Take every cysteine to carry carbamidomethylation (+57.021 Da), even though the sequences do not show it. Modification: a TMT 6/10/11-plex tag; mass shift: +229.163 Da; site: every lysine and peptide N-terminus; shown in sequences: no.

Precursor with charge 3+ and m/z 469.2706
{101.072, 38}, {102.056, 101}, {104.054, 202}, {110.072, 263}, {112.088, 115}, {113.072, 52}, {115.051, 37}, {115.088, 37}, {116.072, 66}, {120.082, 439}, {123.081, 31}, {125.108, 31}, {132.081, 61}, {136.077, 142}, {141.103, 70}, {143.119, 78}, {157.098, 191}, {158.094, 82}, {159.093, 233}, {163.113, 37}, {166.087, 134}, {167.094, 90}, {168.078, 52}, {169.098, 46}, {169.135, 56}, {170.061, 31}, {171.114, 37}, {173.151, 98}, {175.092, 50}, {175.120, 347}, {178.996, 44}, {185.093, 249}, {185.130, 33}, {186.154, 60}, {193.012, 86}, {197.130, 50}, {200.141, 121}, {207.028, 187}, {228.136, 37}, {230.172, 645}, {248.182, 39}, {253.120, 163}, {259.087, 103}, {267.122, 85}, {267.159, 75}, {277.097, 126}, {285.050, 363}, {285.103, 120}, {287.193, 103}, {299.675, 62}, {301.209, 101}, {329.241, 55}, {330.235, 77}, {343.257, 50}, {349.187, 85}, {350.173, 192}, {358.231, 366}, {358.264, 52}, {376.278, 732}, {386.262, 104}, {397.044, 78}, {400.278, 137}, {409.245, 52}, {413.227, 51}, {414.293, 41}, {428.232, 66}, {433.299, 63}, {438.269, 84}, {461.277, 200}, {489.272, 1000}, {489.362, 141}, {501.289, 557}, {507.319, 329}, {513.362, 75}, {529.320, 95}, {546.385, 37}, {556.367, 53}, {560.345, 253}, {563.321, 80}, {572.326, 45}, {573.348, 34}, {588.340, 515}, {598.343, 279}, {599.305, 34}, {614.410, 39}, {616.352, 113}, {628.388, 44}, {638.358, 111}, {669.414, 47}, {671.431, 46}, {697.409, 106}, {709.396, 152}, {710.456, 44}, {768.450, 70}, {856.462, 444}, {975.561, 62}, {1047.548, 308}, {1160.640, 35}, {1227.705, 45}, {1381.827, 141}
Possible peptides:
1. GVDPVAMMK (very high, 99%)
Modifications: only the fixed ones | Chemical formula: C56[13C]8H110N12[15N]2O16S2 | Calculated mass: 1404.7875 Da | Error: +1.8 ppm | Bonds covered: 8 of 8 | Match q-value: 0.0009 | Source protein: Acetoin:2,6-dichlorophenolindophenol oxidoreductase subunit alpha (acoA, P27745) | Position in protein: 86-94 | Measured neutral mass: 1404.790 Da | Order not shown by the fragments: none
Annotation: 104.05 -> imm. M, 230.17 -> cleaved tag, 287.19 -> b1, 358.26 -> a2, 376.28 -> y1, 386.26 -> b2, 501.29 -> b3, 507.32 -> y2, 598.34 -> b4, 638.36 -> y3, 669.41 -> a5, 697.41 -> b5, 709.40 -> y4, 768.45 -> b6

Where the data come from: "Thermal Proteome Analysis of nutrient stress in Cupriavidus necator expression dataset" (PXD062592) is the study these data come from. Taxonomy: Cupriavidus necator H16. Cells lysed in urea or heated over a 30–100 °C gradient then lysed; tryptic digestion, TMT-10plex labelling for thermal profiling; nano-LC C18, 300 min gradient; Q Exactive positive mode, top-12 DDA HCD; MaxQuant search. Conditions of this sample: strain: H16; material: cells. Peptides were generated by digestion with trypsin. The instrument used was Q Exactive. Where isotope peaks gave a fragment's charge, it was converted to its singly charged m/z.